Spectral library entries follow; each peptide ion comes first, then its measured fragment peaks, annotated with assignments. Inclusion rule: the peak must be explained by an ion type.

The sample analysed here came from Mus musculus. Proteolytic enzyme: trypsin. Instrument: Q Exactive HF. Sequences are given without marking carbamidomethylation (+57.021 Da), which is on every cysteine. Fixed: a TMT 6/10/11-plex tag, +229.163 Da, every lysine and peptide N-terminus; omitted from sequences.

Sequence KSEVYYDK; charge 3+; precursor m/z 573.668
```
136.076, 10 [imm Y]
230.170, 64 [whole tag]
337.733, 3 [b2++]
358.265, 21 [y1-H2O]
376.275, 39 [y1]
402.254, 23 [b3++]
451.788, 7 [b4++]
473.292, 100 [y2-H2O]
491.303, 8 [y2]
533.320, 5 [b5++]
654.365, 6 [y3]
803.502, 5 [b3]
817.429, 5 [y4]
916.496, 3 [y5]
```
ID confidence: 99%

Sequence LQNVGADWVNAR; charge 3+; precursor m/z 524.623
```
158.093, 18 [y1-NH3]
159.092, 51 [imm W]
175.119, 39 [y1]
186.087, 4 [NA internal]
214.118, 7 [NV internal]
229.129, 8 [y2-NH3]
230.170, 73 [whole tag]
244.093, 4 [GAD internal]
246.156, 9 [y2]
274.119, 13 [DW-CO internal]
302.113, 6 [DW internal]
315.259, 15 [a1]
343.172, 13 [y3-NH3]
343.254, 58 [b1]
360.199, 16 [y3]
443.318, 10 [a2]
459.267, 35 [y4]
471.313, 69 [b2]
557.361, 30 [a3]
585.356, 100 [b3]
645.346, 38 [y5]
656.428, 4 [a4]
684.424, 8 [b4]
741.446, 17 [b5]
760.373, 9 [y6]
888.432, 15 [y8]
```
ID confidence: 99%

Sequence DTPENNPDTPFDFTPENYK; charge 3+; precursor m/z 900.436
```
120.081, 43 [imm F]
136.076, 15 [imm Y]
181.097, 8 [TP-H2O internal]
185.092, 9 [PD-CO internal]
199.108, 20 [TP internal]
213.087, 31 [PD internal]
217.082, 6 [DT internal]
217.134, 36 [PF-CO internal]
227.103, 18 [PE internal]
230.170, 100 [whole tag]
235.108, 8 [FD-CO internal]
245.129, 20 [PF internal]
249.123, 16 [FT internal]
263.103, 8 [FD internal]
296.124, 11 [PDT-H2O internal]
314.134, 26 [PDT internal]
341.145, 16 [PEN internal]
345.197, 40 [b1]
360.155, 62 [PFD internal]
376.276, 78 [y1]
418.250, 20 [a2]
446.245, 56 [b2]
461.203, 6 [DTPF internal]
539.339, 33 [y2]
644.345, 8 [a4]
653.382, 40 [y3]
672.340, 24 [b4]
758.389, 8 [a5]
782.425, 14 [y4]
786.382, 37 [b5]
879.477, 90 [y5]
883.399, 11 [b6-NH3]
980.526, 10 [y6]
1112.505, 26 [b8]
1195.540, 6 [b9-H2O]
1213.554, 5 [b9]
```
ID confidence: 99%

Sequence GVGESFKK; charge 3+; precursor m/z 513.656
```
120.081, 9 [imm F]
230.170, 100 [whole tag]
259.196, 3 [a1]
287.191, 13 [b1]
358.265, 9 [a2]
376.275, 40 [y1]
386.260, 8 [b2]
443.281, 4 [b3]
484.320, 6 [y4++]
544.328, 4 [a4]
572.323, 7 [b4]
577.351, 5 [y6++]
626.885, 3 [y7++]
659.355, 5 [b5]
806.422, 3 [b6]
```
ID confidence: 99%

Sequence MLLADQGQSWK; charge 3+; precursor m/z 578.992
```
159.076, 3 [AD-CO internal]
159.092, 24 [imm W]
186.087, 12 [QG internal]
187.071, 10 [AD internal]
230.170, 69 [whole tag]
244.093, 8 [DQ internal]
273.168, 8 [y2-NH3++]
300.155, 2 [LAD internal]
301.114, 4 [DQG internal]
333.216, 16 [a1]
359.249, 2 [y1-NH3]
361.210, 63 [b1]
376.275, 97 [y1]
446.300, 15 [a2]
474.294, 100 [b2]
545.328, 2 [y2-NH3]
559.384, 11 [a3]
562.355, 38 [y2]
587.379, 82 [b3]
630.420, 3 [a4]
631.377, 3 [y3-H2O]
649.387, 40 [y3]
658.416, 39 [b4]
760.418, 4 [y4-NH3]
773.443, 42 [b5]
777.445, 3 [y4]
834.466, 5 [y5]
901.500, 3 [b6]
958.522, 3 [b7]
```
ID confidence: 99%